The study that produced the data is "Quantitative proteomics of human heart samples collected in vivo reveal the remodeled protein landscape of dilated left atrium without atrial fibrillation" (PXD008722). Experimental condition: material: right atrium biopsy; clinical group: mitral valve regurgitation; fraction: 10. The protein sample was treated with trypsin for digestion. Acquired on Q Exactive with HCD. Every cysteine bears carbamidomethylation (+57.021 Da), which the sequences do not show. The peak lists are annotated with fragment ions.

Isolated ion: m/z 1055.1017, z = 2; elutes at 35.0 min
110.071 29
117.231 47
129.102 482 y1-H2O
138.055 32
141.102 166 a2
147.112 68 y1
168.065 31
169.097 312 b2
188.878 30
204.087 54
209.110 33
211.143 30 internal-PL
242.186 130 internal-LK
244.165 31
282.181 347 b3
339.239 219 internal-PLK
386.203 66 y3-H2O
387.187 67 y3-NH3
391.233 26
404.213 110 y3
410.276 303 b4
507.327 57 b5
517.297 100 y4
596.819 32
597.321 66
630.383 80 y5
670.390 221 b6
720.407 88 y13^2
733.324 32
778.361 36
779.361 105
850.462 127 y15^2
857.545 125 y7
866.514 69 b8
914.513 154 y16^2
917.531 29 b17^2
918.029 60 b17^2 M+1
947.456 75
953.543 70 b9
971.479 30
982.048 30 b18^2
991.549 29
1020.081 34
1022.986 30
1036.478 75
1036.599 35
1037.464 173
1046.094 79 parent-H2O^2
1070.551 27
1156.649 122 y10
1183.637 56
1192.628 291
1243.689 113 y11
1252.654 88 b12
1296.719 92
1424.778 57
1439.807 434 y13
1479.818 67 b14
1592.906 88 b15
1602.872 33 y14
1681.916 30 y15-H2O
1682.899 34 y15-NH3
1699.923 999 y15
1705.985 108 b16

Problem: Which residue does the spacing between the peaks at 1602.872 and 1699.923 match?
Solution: With a residue mass of 97.053, proline (P) matches the gap of 97.051.

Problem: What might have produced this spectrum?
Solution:
  APLKPYPVSPSDKVLIQEK - confident